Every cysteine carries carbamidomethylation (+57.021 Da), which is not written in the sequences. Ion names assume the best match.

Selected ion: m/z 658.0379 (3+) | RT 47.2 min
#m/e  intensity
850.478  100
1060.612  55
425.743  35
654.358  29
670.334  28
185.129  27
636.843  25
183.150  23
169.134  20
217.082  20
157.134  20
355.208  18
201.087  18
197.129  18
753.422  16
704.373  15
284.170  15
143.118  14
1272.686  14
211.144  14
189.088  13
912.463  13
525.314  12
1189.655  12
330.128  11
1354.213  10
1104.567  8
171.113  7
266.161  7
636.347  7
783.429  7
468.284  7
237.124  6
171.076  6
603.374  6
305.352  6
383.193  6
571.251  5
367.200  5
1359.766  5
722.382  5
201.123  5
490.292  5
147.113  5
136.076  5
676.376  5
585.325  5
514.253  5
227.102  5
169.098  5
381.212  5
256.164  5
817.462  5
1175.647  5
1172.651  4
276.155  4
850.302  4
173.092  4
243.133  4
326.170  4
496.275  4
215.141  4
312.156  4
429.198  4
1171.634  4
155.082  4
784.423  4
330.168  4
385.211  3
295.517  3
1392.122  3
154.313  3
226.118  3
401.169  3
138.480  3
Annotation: 147.113 is y1 +K; 284.170 is y2 +H; 355.208 is y3 +A; 468.284 is y4 +I; 525.314 is y5 +G; 654.358 is y6 +E; 753.422 is y7 +V; 850.478 is y8 +P; 425.743 is y8++; 1060.612 is y10 +PL; 1189.655 is y11 +E; 1359.766 is y13 +GI; 185.129 is b2 +LA; 256.164 is b3 +A; 385.211 is b4 +E; 514.253 is b5 +E; 670.334 is b7 +VG; 783.429 is b8 +I; 912.463 is b9 +E; 266.161 is y2-H2O; 636.347 is y6-H2O; 1171.634 is y11-H2O; 1172.651 is y11-NH3; 367.200 is b4-H2O; 157.134 is a2; 143.118 is int. GI-CO; 169.134 is int. PV-CO; 171.113 is int. GI; 173.092 is int. AE-CO; 183.150 is int. PL-CO; 197.129 is int. PV; 201.087 is int. AE; 211.144 is int. PL; 215.141 is int. IE-CO; 227.102 is int. EP; 243.133 is int. IE; 326.170 is int. PVE; 330.128 is int. AEE; 383.193 is int. PVEG; 401.169 is int. AAEE; 429.198 is int. AEEV; 496.275 is int. PVEGI
Peptide: LAAEEVGIEPLPVEGIAHK (confidence 90%)
Mods: none; Molecular formula: C89H146N22O28; Intensity explained: 73%; Bond coverage: 16 of 18; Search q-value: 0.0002; Protein: Lysine--tRNA ligase (BJF96_g2859, A0A2J8CAE0); Location: 594-612; Protein's organism: Verticillium dahliae; Neutral mass: 1971.092 Da

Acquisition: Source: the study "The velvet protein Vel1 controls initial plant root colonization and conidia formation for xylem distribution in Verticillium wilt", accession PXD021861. Sampled organism(s): Verticillium dahliae JR2. Proteolysis: trypsin. Recorded with HCD fragmentation (instrument: Q Exactive HF).